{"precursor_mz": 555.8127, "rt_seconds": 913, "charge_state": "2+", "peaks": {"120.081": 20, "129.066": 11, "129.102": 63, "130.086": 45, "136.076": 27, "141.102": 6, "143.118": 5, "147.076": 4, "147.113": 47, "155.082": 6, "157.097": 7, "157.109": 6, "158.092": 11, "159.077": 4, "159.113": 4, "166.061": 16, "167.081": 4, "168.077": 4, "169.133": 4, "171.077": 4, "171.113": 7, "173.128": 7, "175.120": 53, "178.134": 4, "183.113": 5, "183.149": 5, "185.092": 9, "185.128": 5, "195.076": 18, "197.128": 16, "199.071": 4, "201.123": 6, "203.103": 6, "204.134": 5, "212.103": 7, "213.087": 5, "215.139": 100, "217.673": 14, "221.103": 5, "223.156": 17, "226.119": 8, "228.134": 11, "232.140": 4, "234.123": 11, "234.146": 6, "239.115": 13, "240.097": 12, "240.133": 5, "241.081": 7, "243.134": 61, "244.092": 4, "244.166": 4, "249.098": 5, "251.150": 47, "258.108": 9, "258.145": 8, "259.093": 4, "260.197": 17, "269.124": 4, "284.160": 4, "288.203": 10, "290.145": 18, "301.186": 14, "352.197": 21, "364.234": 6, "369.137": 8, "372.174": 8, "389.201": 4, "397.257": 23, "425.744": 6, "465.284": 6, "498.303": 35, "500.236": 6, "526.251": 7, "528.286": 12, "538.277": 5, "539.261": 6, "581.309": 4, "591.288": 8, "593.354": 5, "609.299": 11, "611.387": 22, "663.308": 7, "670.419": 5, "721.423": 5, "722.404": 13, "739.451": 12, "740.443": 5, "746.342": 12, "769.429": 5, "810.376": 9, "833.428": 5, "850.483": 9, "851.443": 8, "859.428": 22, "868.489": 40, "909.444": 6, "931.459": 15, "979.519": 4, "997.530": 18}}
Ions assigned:
* 147.113 = y1 +K
* 260.197 = y2 +I
* 397.257 = y3 +H
* 498.303 = y4 +T
* 611.387 = y5 +I
* 739.451 = y6 +Q
* 868.489 = y7 +E
* 997.530 = y8 +E
* 243.134 = b2 +LE
* 372.174 = b3 +E
* 500.236 = b4 +Q
* 129.102 = y1-H2O
* 130.086 = y1-NH3
* 850.483 = y7-H2O
* 425.744 = y7-H2O^2
* 979.519 = y8-H2O
* 215.139 = a2
* 352.197 = int(ITH)
* 465.284 = int(ITHI)
Matches:
#1 LEEQITHIK (0.99)
Modifications: none
Elemental formula: C49H83N13O16
Calculated mass: 1109.6081 Da
Precursor error: +2.5 ppm
Cleavages seen: 8 of 8
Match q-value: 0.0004
Precursor neutral mass: 1109.611 Da
Order taken from the database: none

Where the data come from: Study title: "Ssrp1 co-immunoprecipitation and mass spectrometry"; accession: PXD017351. Derived from Mus musculus. The study asks how the histone H2A/H2B chaperone FACT silences endogenous retroviruses in mouse embryonic stem cells. To find Ssrp1 interaction partners, HA-tagged Ssrp1 was immunoprecipitated from mouse embryonic stem cells and compared with cells expressing the HA tag alone. Anti-HA magnetic bead immunoprecipitation from cell lysates, SDS elution, SDS-PAGE, digestion and labelling; EASY-nLC 1200 coupled to Q Exactive HF-X; searched with Proteome Discoverer 2.2. Experimental condition: strain: E14 embryonic stem cells; material: cells; treatment: control: 3HA tag only (empty pCAG-3HA); extract: anti-HA immunoprecipitation. The protease used was trypsin. Fragmentation mode: HCD.